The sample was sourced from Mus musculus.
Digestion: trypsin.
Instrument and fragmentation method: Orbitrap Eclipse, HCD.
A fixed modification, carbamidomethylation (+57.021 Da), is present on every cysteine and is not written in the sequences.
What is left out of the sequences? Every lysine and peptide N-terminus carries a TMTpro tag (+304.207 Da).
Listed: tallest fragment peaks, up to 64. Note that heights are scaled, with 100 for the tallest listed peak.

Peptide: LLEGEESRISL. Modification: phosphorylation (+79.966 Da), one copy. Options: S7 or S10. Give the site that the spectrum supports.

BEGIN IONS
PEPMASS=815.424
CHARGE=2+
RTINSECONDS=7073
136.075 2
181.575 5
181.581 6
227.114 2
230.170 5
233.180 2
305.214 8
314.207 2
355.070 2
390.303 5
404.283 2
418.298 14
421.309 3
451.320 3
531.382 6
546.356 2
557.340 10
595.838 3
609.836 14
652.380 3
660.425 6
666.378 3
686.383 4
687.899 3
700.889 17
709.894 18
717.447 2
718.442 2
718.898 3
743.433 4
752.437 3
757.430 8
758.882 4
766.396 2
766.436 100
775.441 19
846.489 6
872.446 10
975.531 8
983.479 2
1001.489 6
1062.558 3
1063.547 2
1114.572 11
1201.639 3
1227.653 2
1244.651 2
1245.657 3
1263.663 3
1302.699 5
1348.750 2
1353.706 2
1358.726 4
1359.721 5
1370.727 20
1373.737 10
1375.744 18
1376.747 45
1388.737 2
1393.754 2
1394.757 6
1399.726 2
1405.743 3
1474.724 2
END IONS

The evidence from b8++ at 609.836, b9++ at 666.378 and b7 at 1062.558 fits S10 and not S7. Localized to S10: LLEGEESRIS(ph)L.

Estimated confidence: almost certain
Assigned peaks:
305.214,whole tag
314.207,y3-H3PO4
390.303,a1
418.298,b1
531.382,b2
557.340,y5-H3PO4
609.836,b8++
660.425,b3
666.378,b9++
686.383,y6-H3PO4
700.889,b10-H3PO4++
717.447,b4
766.436,precursor-H3PO4++
846.489,b5
872.446,y8-H3PO4
975.531,b6
1001.489,y9-H3PO4
1062.558,b7
1114.572,y10-H3PO4
1201.639,b8-NH3